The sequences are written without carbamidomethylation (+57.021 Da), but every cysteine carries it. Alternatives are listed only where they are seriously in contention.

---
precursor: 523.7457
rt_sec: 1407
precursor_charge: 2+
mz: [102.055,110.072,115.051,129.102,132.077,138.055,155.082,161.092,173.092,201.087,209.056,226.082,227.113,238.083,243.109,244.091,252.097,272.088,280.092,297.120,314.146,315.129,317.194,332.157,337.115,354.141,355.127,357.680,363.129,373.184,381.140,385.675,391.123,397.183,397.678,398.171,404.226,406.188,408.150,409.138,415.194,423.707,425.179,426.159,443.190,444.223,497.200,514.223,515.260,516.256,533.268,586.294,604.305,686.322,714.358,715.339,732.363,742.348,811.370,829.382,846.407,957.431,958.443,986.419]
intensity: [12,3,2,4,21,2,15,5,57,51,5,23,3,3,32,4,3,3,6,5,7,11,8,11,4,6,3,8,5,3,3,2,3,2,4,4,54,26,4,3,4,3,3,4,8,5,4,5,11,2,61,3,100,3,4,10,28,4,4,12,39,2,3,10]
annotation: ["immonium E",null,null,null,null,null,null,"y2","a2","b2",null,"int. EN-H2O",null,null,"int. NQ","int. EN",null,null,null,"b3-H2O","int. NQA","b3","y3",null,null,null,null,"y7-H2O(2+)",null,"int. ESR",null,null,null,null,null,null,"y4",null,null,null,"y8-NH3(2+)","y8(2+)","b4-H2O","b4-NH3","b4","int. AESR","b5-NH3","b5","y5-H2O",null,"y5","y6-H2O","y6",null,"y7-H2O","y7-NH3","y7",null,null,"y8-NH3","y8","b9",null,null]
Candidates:
- AENQAESRAA - 99%
Chemical formula: C40H67N15O18 | Calculated monoisotopic mass: 1045.4789 Da | Mass error: -1.9 ppm | Explained intensity: 77% | Cleavages seen: 8 of 9 | Protein: Nuclear autoantigenic sperm protein (NASP, P49321) | Measured neutral mass: 1045.477 Da | Residues the ladder does not order: A1-E2

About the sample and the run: Species: Homo sapiens. Sample details: strain: HCT116; material: cells; extract: HLA class I bound peptides (immunoprecipitation); method: Q Exactive. The experiment used HCD for fragmentation.